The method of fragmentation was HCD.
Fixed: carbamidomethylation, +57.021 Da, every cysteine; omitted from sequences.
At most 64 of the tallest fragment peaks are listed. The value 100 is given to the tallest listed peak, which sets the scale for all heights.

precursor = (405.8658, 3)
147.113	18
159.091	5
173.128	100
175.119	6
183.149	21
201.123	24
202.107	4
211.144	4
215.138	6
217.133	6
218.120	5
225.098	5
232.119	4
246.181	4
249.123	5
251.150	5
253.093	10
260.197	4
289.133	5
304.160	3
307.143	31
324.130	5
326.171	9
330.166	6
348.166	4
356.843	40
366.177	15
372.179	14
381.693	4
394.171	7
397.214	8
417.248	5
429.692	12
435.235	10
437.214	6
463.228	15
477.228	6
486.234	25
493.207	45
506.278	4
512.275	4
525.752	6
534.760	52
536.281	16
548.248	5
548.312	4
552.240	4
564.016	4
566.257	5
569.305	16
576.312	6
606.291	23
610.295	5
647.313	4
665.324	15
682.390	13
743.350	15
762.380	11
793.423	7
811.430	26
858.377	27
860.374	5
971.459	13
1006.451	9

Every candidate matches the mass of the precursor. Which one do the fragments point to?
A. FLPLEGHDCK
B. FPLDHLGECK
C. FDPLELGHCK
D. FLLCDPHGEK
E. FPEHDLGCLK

B
Matching b and y ions: 5 for A, 12 for B, 5 for C, 2 for D and 5 for E.

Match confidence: 0.99
Peak labels:
  147.113 y_1
  217.133 a_2
  289.133 y_2-H2O
  307.143 y_2
  326.171 PLD internal
  356.843 y_9³⁺
  366.177 LDH internal
  372.179 y_6²⁺
  429.692 y_7²⁺
  437.214 HLGE internal
  463.228 PLDH internal
  477.228 y_8-H2O²⁺
  486.234 y_8²⁺
  493.207 y_4
  525.752 y_9-H2O²⁺
  534.760 y_9²⁺
  576.312 PLDHL internal
  606.291 y_5
  610.295 b_5
  743.350 y_6
  858.377 y_7
  971.459 y_8